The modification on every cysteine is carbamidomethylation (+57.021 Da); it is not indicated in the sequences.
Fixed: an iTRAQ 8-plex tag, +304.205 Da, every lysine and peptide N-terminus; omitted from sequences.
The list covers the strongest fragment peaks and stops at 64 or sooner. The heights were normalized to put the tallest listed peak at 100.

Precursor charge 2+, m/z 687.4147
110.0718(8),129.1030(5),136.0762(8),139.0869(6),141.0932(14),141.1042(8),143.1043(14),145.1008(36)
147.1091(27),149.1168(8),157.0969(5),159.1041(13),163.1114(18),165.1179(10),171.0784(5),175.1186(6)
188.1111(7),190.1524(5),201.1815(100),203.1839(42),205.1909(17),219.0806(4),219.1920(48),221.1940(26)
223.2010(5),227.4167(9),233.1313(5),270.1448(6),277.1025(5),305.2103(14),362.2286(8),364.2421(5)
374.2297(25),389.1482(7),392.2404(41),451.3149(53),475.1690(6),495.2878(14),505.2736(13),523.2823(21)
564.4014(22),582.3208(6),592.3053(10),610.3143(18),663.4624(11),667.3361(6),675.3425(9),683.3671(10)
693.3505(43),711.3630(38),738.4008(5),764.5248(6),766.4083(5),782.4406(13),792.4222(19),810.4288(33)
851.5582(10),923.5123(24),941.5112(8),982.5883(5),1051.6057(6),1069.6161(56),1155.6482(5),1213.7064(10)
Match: SMSTVLK, probability 65%; or SMSTVIK, probability 35%
I/L variants: identical fragment masses.
Observed mass: 1372.815 Da
Fragment ions under the best match: intact tag (305.2103), a1 (364.2421), b1 (392.2404), y1 (451.3149), a2 (495.2878), b2-18 (505.2736), b2 (523.2823), y2 (564.4014), a3 (582.3208), b3-18 (592.3053), b3 (610.3143), y3 (663.4624), a4 (683.3671), b4-18 (693.3505), b4 (711.3630), y4 (764.5248), b5-18 (792.4222), b5 (810.4288), y5 (851.5582), b6 (923.5123), y6 (982.5883)

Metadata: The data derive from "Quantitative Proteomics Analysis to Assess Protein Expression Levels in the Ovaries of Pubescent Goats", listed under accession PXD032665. Material from Capra hircus was analysed. The sample: strain: Anhui white goat; material: ovary; itraq mix: prepubertal and pubertal ovaries. Digestion protease: trypsin. Spectrometer: Q Exactive HF.